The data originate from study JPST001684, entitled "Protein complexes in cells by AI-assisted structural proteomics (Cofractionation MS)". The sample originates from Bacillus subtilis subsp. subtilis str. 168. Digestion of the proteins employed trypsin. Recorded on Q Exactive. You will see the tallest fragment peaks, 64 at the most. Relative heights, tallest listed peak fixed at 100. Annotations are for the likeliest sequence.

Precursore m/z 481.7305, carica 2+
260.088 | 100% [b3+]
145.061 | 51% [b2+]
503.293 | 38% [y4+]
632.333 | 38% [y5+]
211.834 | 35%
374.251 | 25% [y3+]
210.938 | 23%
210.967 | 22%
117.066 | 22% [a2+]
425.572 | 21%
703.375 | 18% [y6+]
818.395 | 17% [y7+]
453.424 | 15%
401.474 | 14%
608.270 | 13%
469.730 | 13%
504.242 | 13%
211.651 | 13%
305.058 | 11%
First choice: SGDAEEARK
Certainty: high, 99%
PTMs: none; Molecular formula: C37H63N13O17; Calculated mass: 961.4465 Da; Share of listed intensity explained: 62%; Species: Bacillus subtilis; Precursor neutral mass: 961.446 Da; Stretches of unproven order: S1-G2, A7-K9